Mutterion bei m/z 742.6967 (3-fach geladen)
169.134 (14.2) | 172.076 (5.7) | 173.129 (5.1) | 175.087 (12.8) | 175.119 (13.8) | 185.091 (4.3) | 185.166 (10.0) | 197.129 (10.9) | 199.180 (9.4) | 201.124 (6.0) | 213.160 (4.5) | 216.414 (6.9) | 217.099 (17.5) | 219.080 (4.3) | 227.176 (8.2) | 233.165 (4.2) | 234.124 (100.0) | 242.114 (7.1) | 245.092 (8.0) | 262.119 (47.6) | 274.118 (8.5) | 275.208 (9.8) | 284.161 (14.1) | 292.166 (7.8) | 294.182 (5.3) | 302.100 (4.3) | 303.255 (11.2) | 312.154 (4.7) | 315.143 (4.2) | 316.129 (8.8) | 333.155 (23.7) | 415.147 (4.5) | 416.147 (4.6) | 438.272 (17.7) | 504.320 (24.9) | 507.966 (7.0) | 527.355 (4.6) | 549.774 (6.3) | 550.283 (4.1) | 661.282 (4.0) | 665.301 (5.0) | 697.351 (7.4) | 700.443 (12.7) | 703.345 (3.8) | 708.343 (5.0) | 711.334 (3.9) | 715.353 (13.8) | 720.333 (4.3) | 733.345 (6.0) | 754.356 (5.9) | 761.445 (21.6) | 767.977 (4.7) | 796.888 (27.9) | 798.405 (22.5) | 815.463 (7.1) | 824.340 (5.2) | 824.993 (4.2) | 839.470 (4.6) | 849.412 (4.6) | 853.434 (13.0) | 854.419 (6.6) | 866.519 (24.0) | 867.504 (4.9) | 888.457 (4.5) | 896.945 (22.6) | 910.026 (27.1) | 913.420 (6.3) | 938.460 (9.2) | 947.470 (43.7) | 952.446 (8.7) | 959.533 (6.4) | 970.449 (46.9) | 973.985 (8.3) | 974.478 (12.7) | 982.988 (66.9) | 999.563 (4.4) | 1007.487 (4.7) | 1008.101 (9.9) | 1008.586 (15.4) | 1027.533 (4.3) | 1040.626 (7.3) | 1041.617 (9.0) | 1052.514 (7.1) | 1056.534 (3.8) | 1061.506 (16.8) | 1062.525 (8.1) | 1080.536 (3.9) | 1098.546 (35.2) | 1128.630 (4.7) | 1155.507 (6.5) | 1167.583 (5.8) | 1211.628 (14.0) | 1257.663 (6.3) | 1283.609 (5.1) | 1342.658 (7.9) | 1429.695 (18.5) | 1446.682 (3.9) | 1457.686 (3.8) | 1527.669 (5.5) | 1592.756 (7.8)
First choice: NFATSLYSMIKGDTSGDYKK
Confidence in the match: 0.99
Formula: C98H152N24O33S
Monoisotopic mass: 2225.0674 Da
Matched intensity: 55%
Backbone bonds with an ion: 16 of 19
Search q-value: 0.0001
Protein's organism: Homo sapiens
Residues whose order the peaks leave open: S15-D17
Annotated peaks: a2 234.124, y18²⁺ 982.988, b2 262.119, y9 970.449, y17²⁺ 947.470, y10 1098.546, y14²⁺ 796.888, b3 333.155, y16²⁺ 896.945, y7 798.405, y13 1429.695, y3 438.272, y11 1211.628, y13²⁺ 715.353, y15²⁺ 853.434, y18-NH3²⁺ 974.478, y2 275.208, y17-H2O²⁺ 938.460, b3-NH3 316.129, y9-H2O 952.446, y18-H2O²⁺ 973.985, b2-NH3 245.092, y12 1342.658, y14 1592.756, internal-YK 292.166, y6 697.351, y8 913.420, y10²⁺ 549.774, internal-SL 201.124, internal-SL-CO 173.129, internal-SM 219.080, b3-H2O 315.143, y10-H2O 1080.536, y19²⁺ 1056.534

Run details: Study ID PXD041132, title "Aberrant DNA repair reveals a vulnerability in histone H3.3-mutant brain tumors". organism=Homo sapiens. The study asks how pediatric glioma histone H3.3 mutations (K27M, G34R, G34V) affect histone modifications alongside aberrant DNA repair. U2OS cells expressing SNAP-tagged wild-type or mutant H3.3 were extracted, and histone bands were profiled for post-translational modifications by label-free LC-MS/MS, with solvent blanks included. Proteolysis: trypsin. The peptide ions were fragmented by HCD; the mass spectrometer was Q Exactive HF.